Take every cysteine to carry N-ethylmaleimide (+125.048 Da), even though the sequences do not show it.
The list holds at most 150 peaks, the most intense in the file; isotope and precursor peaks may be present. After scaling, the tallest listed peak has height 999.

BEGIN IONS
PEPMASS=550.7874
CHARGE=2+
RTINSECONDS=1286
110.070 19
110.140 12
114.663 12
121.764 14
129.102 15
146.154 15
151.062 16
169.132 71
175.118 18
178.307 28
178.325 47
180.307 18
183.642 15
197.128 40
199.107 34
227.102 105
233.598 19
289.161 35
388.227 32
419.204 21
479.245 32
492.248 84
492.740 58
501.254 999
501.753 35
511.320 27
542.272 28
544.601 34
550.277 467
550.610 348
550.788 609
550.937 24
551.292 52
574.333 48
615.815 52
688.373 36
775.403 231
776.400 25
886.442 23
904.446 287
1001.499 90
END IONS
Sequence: VPESNSVVNR [99%]
Modifications: none
Theoretical neutral mass: 1099.5622 Da
Error: -1.8 ppm
Bonds covered: 8 of 9
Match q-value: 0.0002
Measured neutral mass: 1099.560 Da
Fragment matches:
mz,ion
169.132,a2
175.118,y1
197.128,b2
199.107,int PE-CO
227.102,int PE
289.161,y2
388.227,y3
492.248,y9-H2O^2
492.740,y9-NH3^2
501.254,y9^2
501.753,y9^2 isotope
542.272,prec-NH3^2
550.788,prec^2
551.292,prec^2 isotope
574.333,y5
688.373,y6
775.403,y7
776.400,y7 isotope
886.442,y8-H2O
904.446,y8
1001.499,y9

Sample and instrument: Species listed for the study: Yarrowia lipolytica and Rhodotorula toruloides. Experimental condition: strain: IFO0880; material: cells; method: label-free data-dependent acquisition, Orbitrap Fusion Lumos. Digestion enzyme: trypsin. MS2 fragmentation method: HCD.